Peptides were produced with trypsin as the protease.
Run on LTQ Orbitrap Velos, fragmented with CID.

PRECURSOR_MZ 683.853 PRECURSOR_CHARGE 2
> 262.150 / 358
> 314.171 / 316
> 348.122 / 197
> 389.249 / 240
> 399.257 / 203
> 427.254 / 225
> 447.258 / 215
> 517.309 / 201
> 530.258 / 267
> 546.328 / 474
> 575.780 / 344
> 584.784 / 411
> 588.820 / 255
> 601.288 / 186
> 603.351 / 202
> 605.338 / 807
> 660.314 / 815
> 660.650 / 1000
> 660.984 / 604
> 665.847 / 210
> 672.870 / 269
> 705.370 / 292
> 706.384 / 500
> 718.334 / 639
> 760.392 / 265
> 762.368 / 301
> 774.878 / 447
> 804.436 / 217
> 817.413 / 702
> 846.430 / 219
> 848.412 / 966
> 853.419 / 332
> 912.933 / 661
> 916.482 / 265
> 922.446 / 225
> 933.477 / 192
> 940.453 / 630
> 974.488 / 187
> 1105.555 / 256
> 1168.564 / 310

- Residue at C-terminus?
  Arginine, i.e. R.

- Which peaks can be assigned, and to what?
  m/z 262.150: y2 +SR
m/z 605.338: y5 +PFV
m/z 706.384: y6 +T
m/z 853.419: y7 +M(ox)
m/z 940.453: y8 +S
m/z 1168.564: y10 +DL
m/z 584.784: y10(2+)
m/z 314.171: b3 +VVD
m/z 427.254: b4 +L
m/z 762.368: b7 +SM(ox)T
m/z 1105.555: b10 +PFV
m/z 922.446: y8-H2O
m/z 575.780: y10-H2O(2+)
m/z 399.257: a4

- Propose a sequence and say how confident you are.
  VVDLSM(ox)TPFVSR
Confidence in the match: very high, 99%

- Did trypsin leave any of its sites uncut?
  Missed cleavages: none.

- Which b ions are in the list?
  b3, b4, b7 and b10.

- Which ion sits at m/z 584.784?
  The signal at m/z 584.784 corresponds to y10(2+), namely the last 10 residues (DLSMTPFVSR), charge 2+.

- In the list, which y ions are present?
  y2, y5, y6, y7, y8 and y10.